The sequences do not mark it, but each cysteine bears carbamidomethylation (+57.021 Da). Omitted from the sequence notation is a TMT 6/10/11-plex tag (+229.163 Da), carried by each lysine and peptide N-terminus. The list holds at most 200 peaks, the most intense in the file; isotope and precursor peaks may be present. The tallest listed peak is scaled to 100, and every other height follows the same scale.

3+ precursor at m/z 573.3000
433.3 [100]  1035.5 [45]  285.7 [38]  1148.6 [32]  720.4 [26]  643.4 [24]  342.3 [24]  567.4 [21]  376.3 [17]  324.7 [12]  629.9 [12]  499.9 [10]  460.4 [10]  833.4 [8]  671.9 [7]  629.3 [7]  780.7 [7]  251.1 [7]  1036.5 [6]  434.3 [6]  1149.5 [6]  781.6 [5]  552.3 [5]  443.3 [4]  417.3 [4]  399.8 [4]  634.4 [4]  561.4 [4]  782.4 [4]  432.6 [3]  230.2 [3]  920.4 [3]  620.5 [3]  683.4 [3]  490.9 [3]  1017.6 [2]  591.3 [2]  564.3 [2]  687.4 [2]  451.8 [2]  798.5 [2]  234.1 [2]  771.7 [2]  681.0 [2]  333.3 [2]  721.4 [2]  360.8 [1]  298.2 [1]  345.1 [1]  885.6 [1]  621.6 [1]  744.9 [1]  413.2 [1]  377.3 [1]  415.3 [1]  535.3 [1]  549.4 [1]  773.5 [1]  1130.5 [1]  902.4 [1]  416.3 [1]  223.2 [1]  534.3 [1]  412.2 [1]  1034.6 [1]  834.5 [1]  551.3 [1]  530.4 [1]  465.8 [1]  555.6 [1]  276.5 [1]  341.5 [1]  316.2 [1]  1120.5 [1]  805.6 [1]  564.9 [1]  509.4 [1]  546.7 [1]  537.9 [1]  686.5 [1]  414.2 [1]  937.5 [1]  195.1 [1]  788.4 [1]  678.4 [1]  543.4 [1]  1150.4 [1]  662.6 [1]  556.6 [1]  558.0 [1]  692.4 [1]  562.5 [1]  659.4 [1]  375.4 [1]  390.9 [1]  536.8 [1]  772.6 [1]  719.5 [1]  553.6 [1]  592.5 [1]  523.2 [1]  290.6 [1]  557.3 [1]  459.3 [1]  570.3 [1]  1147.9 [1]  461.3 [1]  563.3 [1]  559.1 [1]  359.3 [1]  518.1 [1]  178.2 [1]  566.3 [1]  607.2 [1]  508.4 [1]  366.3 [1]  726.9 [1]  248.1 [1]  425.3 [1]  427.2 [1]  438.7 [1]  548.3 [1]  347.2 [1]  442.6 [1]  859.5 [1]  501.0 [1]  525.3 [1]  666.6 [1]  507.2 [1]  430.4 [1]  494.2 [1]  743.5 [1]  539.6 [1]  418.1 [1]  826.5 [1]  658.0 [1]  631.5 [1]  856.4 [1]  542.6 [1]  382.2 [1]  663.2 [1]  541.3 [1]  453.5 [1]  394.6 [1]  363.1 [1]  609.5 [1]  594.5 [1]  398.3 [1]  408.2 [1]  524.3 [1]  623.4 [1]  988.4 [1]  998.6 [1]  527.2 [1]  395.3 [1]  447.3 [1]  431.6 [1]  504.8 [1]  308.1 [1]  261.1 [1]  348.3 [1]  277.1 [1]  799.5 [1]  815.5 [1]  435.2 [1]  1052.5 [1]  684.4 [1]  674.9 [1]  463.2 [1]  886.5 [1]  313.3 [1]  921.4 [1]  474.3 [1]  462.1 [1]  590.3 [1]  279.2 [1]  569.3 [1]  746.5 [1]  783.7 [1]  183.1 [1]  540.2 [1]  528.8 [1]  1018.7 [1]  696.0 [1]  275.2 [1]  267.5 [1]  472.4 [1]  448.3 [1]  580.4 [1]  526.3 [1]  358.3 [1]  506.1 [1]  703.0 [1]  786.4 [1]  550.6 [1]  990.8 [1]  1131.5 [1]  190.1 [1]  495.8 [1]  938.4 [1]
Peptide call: DDMELSDLHGK [0.99]
Chemical formula: C67[13C]8H122N16[15N]2O25S; Calculated mass: 1716.8758 Da; Precursor mass error: +1.4 ppm; Protein: Pyruvate dehydrogenase phosphatase regulatory subunit, mitochondrial (PDPR, Q8NCN5); Location: 869-879; Precursor neutral mass: 1716.878 Da
Marked peaks: 433.3: y2; 1035.5: b7; 285.7: y3²⁺; 1148.6: b8; 720.4: b4; 643.4: b9²⁺; 342.3: y4²⁺; 567.4: prec-H2O³⁺; 376.3: y1; 629.9: y9²⁺; 499.9: y7²⁺; 460.4: b2; 833.4: b5; 671.9: b10²⁺; 1036.5: b7+i; 1149.5: b8+i; 552.3: y3-H2O; 417.3: b5²⁺; 399.8: y5²⁺; 634.4: b9-H2O²⁺; 920.4: b6; 683.4: y4; 490.9: y7-H2O²⁺; 591.3: b3; 564.3: y8²⁺; 687.4: y10²⁺; 451.8: b6-H2O²⁺; 798.5: y5; 721.4: b4+i; 377.3: y1+i; 834.5: b5+i; 592.5: b3+i; 461.3: b2+i; 799.5: y5+i; 684.4: y4+i; 921.4: b6+i

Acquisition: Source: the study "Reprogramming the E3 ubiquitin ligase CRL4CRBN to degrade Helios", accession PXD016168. The sample was taken from Homo sapiens. Recorded for this sample: run type: fraction series; strain: Jurkat; material: cells; health: T-cell acute lymphoblastic leukemia cell line; time: 4 hours; tmt channels: vehicle (DMSO) x3, ALV1 1 µM, ALV2 1 µM; fraction: 8. The sample was digested using trypsin. Acquisition: CID on Orbitrap Fusion Lumos. Fragment masses are of low resolution, good to about 0.5 m/z.